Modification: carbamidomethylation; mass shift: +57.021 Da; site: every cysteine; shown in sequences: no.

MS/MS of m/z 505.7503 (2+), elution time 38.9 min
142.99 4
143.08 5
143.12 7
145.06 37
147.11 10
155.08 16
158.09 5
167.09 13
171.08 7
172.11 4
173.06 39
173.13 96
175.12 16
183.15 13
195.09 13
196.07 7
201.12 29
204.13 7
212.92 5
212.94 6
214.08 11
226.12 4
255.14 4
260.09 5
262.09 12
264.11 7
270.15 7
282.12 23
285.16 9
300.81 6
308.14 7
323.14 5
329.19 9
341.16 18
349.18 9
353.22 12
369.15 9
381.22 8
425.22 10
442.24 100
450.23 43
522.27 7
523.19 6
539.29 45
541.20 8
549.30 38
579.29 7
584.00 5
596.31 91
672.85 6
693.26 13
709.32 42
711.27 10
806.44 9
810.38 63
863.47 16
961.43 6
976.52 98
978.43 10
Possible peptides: {"SLTCVTSSR": 0.99}
Modified residues: only the fixed ones
Formula: C39H71N13O16S
Theoretical neutral mass: 1009.4862 Da
Precursor error: -0.2 ppm
Matched intensity: 30%
Bonds covered: 6 of 8
Neutral mass: 1009.486 Da
Peak assignments: {"y1-NH3": 158.09, "a2": 173.13, "y1": 175.12, "b2": 201.12, "y3": 349.18, "y4": 450.23, "y5": 549.30, "y6": 709.32, "y7": 810.38}

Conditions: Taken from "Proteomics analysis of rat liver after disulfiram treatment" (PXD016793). Sample species: Rattus norvegicus. The study asks how long-term dietary disulfiram changes the liver proteome in relation to its anti-obesity effects. Male Sprague-Dawley rats were fed standard diet alone or supplemented with a low or high dose of disulfiram for 12 weeks (8 per group). Livers were analysed by label-free proteomics. Protease used: trypsin. Instrument and fragmentation method: Q Exactive, HCD.